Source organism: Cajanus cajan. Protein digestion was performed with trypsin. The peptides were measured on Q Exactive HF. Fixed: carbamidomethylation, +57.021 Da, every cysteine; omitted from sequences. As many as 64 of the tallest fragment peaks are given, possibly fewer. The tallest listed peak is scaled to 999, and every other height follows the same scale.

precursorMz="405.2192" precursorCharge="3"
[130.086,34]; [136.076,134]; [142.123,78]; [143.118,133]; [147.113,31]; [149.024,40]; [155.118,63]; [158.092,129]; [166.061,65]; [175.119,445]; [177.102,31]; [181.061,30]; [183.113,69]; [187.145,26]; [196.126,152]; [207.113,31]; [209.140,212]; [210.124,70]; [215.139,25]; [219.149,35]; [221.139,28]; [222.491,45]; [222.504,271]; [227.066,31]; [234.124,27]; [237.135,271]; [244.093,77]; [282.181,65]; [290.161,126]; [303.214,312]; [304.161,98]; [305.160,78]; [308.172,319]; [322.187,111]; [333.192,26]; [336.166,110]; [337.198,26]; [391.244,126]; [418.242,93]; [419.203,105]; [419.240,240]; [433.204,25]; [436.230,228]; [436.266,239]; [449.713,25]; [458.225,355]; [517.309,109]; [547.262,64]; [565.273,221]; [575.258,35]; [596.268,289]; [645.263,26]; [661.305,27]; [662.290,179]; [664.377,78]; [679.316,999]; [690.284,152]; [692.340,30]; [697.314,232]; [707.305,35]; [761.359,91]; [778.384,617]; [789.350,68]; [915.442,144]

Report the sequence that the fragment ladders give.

From precursor m/z 405.2192 and charge 3+, the neutral mass comes to 1212.636 Da.

The y ions, taken from the C-terminus, build up from water plus a proton (19.018):
y1 175.119: +156.101 = R
y2 322.187: +147.068 = F
y3 436.230: +114.043 = N
y4 565.273: +129.043 = E
y5 679.316: +114.043 = N
y6 778.384: +99.068 = V
y7 915.442: +137.058 = H
Beyond the last y ion, up to the whole peptide (MH+): 298.20 = a stretch of undetermined residues

These singly charged ions give only part of the sequence: [298.20]HVNENFR.

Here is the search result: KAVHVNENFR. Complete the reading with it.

- KAV: calculated 298.200, observed 298.20
The peptide's calculated mass is 1212.636 Da.

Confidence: secure, 99%
Peak annotations:
  175.119 y_1
  322.187 y_2
  436.230 y_3
  565.273 y_4
  679.316 y_5
  778.384 y_6
  915.442 y_7
  458.225 y_7++
  436.266 b_4
  158.092 y_1-NH3
  305.160 y_2-NH3
  419.203 y_3-NH3
  547.262 y_4-H2O
  661.305 y_5-H2O
  662.290 y_5-NH3
  761.359 y_6-NH3
  449.713 y_7-NH3++
  183.113 b_2-NH3
  282.181 b_3-NH3
  419.240 b_4-NH3
  210.124 b_4-NH3++
  209.140 internal VH-CO
  237.135 internal VH
  244.093 internal NE
  308.172 internal AVH